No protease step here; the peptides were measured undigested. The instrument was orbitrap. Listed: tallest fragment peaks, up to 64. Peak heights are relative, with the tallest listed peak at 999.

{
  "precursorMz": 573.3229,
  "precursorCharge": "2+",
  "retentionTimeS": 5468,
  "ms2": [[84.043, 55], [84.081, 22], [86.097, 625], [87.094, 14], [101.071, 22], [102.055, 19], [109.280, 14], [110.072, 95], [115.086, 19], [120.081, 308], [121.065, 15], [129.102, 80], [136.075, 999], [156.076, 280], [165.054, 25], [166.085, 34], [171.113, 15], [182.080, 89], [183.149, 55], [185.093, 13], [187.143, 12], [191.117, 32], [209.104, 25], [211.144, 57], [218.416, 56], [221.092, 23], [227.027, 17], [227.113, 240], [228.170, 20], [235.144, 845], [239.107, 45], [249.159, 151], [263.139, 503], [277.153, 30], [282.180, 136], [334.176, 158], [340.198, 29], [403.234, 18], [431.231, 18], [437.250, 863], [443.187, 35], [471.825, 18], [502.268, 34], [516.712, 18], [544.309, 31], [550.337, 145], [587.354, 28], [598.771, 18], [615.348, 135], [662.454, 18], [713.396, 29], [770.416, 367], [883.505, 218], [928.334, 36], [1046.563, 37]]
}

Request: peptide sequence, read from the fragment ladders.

The precursor at m/z 573.3229, charge 2+, has a neutral mass of 1144.631 Da.

Start at 19.018 (water plus a proton) and follow the y series from the C-terminus:
y1 156.076: +137.058 = H
y2 227.113: +71.037 = A
y3 340.198: +113.085 = L/I
y4 437.250: +97.052 = P
y5 550.337: +113.087 = L/I
y6 713.396: +163.059 = Y
y7 770.416: +57.020 = G
y8 883.505: +113.089 = L/I
y9 1046.563: +163.058 = Y
Last y ion to MH+: 99.08 = V

This spectrum was matched to VYIGYLPLAH, which has a computed mass of 1144.628 Da. The masses do not tell L from I, so that choice is not read from the ladders.

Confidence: firm
Peak annotations:
- 86.097: immonium L/I
- 110.072: immonium H
- 136.075: immonium Y
- 156.076: y1+
- 171.113: internal IG
- 183.149: internal LP-CO
- 209.104: y2-H2O+
- 211.144: internal LP
- 221.092: internal GY
- 227.113: y2+
- 235.144: a2+
- 249.159: internal YI-CO
- 263.139: b2+
- 277.153: internal YI
- 282.180: internal PLA
- 334.176: internal YIG
- 340.198: y3+
- 431.231: internal GYLP
- 437.250: y4+
- 550.337: y5+
- 713.396: y6+
- 770.416: y7+
- 883.505: y8+
- 1046.563: y9+